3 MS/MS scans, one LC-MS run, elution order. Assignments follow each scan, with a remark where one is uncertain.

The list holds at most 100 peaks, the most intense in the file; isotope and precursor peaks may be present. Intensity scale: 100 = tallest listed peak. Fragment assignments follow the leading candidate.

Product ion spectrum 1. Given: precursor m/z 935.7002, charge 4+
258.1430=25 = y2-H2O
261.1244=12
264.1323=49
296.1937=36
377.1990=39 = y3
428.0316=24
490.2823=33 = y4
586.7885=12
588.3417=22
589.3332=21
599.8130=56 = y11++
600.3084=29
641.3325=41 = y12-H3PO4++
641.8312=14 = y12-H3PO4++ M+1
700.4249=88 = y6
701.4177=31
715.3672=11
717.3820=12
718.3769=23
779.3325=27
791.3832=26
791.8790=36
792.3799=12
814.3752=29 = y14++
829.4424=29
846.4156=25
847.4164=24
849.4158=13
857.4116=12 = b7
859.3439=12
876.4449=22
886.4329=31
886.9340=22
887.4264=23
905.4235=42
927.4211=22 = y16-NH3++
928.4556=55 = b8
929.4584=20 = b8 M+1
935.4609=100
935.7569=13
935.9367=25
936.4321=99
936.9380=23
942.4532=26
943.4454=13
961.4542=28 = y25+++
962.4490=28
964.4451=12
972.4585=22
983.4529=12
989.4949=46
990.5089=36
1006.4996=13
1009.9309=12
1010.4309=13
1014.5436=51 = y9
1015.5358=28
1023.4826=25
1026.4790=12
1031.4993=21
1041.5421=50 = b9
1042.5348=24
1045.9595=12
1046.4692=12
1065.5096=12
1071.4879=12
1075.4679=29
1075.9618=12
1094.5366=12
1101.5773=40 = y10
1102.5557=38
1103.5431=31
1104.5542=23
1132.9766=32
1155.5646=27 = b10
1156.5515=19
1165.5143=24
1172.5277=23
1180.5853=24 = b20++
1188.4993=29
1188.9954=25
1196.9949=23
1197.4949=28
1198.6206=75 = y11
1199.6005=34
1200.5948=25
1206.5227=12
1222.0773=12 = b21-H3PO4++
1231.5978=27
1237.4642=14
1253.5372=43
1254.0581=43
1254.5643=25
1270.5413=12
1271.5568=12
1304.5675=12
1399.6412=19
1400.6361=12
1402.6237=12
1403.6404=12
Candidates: {"VLEEEKEAINQETVQQKDTFT[+79.9663]PSGQEPILTEK at M+1": "45%", "VLEEEKEAIN[+0.9840]QETVQQKDTFT[+79.9663]PSGQEPILTEK": "35%", "something unlisted": "20%"}
The extra dalton could be deamidation or an isotope peak.

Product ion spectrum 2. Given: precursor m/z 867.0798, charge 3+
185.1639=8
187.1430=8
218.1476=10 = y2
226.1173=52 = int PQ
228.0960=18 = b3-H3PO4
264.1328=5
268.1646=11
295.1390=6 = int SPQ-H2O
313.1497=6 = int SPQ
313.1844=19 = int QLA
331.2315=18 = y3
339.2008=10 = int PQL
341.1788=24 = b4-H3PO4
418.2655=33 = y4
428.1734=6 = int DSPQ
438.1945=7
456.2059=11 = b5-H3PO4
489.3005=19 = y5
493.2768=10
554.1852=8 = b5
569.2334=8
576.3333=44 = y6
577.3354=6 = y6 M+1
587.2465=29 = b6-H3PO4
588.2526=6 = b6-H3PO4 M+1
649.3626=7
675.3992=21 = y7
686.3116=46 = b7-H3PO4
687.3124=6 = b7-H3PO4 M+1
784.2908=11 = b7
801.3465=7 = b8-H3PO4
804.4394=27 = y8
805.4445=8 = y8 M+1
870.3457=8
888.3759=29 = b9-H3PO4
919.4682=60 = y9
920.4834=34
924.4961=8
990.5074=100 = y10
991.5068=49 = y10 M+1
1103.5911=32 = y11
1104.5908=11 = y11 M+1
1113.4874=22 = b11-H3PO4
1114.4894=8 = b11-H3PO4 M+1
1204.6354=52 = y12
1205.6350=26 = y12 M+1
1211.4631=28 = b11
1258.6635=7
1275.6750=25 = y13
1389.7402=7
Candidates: {"TGS[+79.9663]IDMVDSPQLATLADEVSASLAK": "60%", "T[+79.9663]GSIDMVDSPQLATLADEVSASLAK": "40%"}
Localization is not certain.

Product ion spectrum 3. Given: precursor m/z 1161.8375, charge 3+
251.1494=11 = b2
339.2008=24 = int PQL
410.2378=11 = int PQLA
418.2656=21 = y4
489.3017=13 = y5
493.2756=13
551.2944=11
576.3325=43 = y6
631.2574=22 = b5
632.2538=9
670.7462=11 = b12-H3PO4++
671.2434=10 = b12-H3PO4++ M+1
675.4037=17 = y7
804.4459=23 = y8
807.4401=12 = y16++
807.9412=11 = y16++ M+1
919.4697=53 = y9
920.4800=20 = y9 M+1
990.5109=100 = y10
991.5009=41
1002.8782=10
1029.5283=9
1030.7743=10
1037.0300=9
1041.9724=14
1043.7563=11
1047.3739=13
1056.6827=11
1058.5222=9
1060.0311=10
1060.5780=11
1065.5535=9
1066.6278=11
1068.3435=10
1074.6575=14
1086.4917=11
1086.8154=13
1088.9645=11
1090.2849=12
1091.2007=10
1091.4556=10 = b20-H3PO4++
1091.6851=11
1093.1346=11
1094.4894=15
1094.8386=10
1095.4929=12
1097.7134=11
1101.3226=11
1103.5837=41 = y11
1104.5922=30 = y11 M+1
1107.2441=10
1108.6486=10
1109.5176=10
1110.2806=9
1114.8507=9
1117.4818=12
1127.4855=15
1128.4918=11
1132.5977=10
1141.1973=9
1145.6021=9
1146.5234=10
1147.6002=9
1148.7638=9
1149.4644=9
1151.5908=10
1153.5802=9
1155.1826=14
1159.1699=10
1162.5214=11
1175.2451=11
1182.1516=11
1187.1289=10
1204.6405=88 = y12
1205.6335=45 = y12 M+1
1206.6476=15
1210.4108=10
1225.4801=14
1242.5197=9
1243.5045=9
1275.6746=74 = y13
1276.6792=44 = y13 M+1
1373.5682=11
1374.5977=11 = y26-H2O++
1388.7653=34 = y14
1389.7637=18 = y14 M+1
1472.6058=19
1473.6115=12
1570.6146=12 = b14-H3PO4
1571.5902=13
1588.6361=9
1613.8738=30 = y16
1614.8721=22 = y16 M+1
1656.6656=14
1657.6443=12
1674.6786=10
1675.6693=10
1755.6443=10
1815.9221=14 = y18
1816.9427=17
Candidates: {"HLS[+79.9663]NVSS[+79.9663]TGS[+79.9663]IDMVDSPQLATLADEVSASLAK": "20%", "HLS[+79.9663]NVS[+79.9663]STGS[+79.9663]IDMVDSPQLATLADEVSASLAK": "20%", "HLS[+79.9663]NVS[+79.9663]S[+79.9663]TGSIDMVDSPQLATLADEVSASLAK": "10%", "HLSNVS[+79.9663]S[+79.9663]TGS[+79.9663]IDMVDSPQLATLADEVSASLAK": "10%", "something unlisted": "40%"}
Localization is not certain.

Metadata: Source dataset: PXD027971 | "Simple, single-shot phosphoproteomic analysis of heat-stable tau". Organisms in this study: Macaca mulatta and Rattus norvegicus. Conditions of this sample: material: dorsolateral prefrontal cortex; time: 25.3 years of age; age group: aged; extract: heat-stable fraction, TiO2 phosphopeptide enrichment. For digestion, trypsin was used. The measurements were made on Q Exactive.